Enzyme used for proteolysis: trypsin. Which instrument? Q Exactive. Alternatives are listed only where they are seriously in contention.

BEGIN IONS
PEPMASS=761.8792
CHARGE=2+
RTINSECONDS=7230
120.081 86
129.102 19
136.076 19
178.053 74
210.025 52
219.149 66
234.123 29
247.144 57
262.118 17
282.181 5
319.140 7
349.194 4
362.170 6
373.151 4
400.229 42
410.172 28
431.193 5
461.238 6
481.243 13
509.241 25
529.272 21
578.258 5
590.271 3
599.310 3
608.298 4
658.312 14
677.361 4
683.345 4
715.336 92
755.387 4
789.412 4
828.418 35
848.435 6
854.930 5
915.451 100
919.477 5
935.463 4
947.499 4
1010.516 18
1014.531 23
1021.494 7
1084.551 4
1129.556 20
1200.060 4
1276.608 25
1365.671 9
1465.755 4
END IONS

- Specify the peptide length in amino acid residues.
  Length: 14 residues.

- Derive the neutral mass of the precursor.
  1521.744 Da, which is the difference m/z − 1.00728 multiplied by 2.

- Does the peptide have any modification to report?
  None to report.

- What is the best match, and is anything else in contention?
  VFFDVSIGEEPAGR [99%]

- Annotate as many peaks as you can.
  y4 400.229, y5 529.272, y6 658.312, y7 715.336, y8 828.418, y9 915.451, y10 1014.531, y11 1129.556, y12 1276.608, b2 247.144, b4 509.241, b5 608.298, a2 219.149, a4 481.243, internal-FDV 362.170, internal-FFD 410.172, imm F 120.081